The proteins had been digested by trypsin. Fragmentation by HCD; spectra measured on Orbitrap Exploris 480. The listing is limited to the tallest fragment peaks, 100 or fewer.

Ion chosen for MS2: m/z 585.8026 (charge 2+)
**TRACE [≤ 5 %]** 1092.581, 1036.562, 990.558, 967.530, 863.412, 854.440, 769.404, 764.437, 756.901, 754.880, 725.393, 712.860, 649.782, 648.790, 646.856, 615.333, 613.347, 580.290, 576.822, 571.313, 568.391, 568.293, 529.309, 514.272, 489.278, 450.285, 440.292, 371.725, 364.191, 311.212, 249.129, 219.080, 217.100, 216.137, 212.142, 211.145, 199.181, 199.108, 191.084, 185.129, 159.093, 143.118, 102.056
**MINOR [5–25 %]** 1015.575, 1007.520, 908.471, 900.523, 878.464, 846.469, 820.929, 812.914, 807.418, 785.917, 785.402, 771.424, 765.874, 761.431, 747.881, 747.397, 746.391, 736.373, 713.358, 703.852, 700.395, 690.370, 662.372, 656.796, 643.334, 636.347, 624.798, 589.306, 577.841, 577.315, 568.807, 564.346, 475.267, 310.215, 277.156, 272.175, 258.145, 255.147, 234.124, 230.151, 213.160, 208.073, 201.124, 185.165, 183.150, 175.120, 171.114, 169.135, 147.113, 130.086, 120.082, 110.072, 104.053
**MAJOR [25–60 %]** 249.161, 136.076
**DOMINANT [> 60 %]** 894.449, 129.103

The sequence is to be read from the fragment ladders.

Neutral precursor mass: 1169.591 Da, from m/z 585.8026 at charge 2+.

Start at 19.018 (water plus a proton) and follow the y series from the C-terminus:
y1 175.120: +156.102 = R
y? 475.267: +300.147 = an open gap
y? 589.306: +114.039 = N
y? 736.373: +147.067 = F
y? 807.418: +71.045 = A
y? 894.449: +87.031 = S
y? 1007.520: +113.071 = L/I
The last y ion falls 163.08 short of MH+, which corresponds to Y

b ions, from the N-terminus, starting at a proton (1.007):
b2 277.156: +276.149 = maybe L/I + Y; order not shown
b3 364.191: +87.035 = S

Combined: YLSAFN(300.147 Da)R. These steps give only the mass of each gap. Any L could be I.

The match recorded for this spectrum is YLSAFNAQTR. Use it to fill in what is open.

- AQT: calculated 300.143, observed 300.147
The whole peptide comes to 1169.583 Da, against 1169.591 measured.

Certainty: 99%
Identified fragments:
* 120.082 = imm F
* 136.076 = imm Y
* 175.120 = y1
* 249.161 = a2
* 277.156 = b2
* 364.191 = b3
* 475.267 = y4
* 589.306 = y5
* 736.373 = y6
* 807.418 = y7
* 894.449 = y8
* 1007.520 = y9